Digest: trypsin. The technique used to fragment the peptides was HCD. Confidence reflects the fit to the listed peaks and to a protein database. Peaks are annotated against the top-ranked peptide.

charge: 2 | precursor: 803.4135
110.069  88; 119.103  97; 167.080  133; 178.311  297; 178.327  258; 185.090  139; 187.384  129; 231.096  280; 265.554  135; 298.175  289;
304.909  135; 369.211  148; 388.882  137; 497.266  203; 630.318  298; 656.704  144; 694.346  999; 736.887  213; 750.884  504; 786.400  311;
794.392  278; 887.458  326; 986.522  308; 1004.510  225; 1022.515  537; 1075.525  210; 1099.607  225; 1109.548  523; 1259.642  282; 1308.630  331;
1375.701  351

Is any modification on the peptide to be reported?
No reportable modification.

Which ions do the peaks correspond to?
1022.515 (y9); 1109.548 (y10); 1308.630 (y12); 185.090 (b2); 298.175 (b3); 369.211 (b4); 497.266 (b5); 1075.525 (b10); 1259.642 (b12); 630.318 (b12(2+)); 694.346 (b13(2+)); 750.884 (b14(2+)); 1004.510 (y9-18); 167.080 (b2-18); 794.392 (p-18(2+)); 110.069 (immonium H)

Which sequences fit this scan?
PSLAQSPEQHLAQLS
Confidence: 0.99

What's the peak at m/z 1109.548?
Ion y10 is the peak at m/z 1109.548: the last 10 residues (SPEQHLAQLS), charge 1+.

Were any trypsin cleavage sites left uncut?
The peptide contains none.

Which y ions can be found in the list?
y9, y10 and y12.